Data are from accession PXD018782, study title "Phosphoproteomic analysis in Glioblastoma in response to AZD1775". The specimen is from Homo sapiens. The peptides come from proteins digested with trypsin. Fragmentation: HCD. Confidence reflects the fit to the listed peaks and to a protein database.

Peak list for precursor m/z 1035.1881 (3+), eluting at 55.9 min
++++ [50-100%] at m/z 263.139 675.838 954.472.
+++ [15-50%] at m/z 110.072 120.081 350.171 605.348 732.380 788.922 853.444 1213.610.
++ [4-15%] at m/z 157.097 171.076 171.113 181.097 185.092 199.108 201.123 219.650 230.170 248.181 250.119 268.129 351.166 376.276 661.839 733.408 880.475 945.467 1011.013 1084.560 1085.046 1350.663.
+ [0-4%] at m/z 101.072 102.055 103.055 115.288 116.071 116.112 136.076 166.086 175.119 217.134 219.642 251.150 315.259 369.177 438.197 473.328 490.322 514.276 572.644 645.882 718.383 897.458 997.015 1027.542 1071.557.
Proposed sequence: (tmt)-LFDQFFGEHLLESDLFPTSTSLSPF
Confidence in the match: 0.99
Modifications: a TMT 6/10/11-plex tag on the N-terminus | Chemical formula: C144[13C]4H212N29[15N]O43 | Error: -0.1 ppm | Backbone bonds with an ion: 16 of 24 | From protein: Alpha-crystallin B chain (CRYAB, P02511) | Peptide ends: one end was not made by the enzyme | Residues whose order the peaks leave open: L1-F2, S13-D14, F16-L22
Annotated peaks: 166.086 is y_1 | 263.139 is y_2 | 350.171 is y_3 | 490.322 is b_2 | 605.348 is b_3 | 733.408 is b_4 | 880.475 is b_5 | 1027.542 is b_6 | 1084.560 is b_7 | 1213.610 is b_8 | 1350.663 is b_9 | 675.838 is b_9++ | 732.380 is b_10++ | 788.922 is b_11++ | 853.444 is b_12++ | 954.472 is b_14++ | 1011.013 is b_15++ | 945.467 is b_14-H2O++ | 315.259 is a_1 | 157.097 is int(SP-CO) | 171.113 is int(PT-CO) | 181.097 is int(PT-H2O) | 185.092 is int(SP) | 199.108 is int(PT) | 201.123 is int(SL) | 251.150 is int(HL) | 101.072 is imm(Q) | 102.055 is imm(E) | 110.072 is imm(H) | 120.081 is imm(F) | 230.170 is whole tag